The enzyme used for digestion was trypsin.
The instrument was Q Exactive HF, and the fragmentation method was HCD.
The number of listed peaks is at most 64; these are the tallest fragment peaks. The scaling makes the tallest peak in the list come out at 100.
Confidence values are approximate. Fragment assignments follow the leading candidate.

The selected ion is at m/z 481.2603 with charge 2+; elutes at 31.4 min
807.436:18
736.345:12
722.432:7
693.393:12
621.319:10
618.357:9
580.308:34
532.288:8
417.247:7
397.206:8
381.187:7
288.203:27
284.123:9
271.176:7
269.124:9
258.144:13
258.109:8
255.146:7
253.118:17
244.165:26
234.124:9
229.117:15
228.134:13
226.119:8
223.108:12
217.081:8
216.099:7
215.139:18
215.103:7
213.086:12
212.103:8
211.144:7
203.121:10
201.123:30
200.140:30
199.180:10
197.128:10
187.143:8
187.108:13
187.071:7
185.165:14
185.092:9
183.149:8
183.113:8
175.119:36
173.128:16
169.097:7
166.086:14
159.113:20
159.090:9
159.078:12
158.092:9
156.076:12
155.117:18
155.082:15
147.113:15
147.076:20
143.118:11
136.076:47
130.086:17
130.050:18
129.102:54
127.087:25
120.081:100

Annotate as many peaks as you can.
a2 = 127.087, immonium Y = 136.076, b2 = 155.082, y1-NH3 = 158.092, y1 = 175.119, b3 = 269.124, y2-NH3 = 271.176, y2 = 288.203, y3 = 417.247, y4 = 580.308, y5 = 693.393, y6 = 807.436

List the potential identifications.
#1 GPNIYELR (99%)

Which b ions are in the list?
b2 and b3.

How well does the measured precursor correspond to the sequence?
Calculation gives m/z 481.2587, hence an error of +3.3 ppm.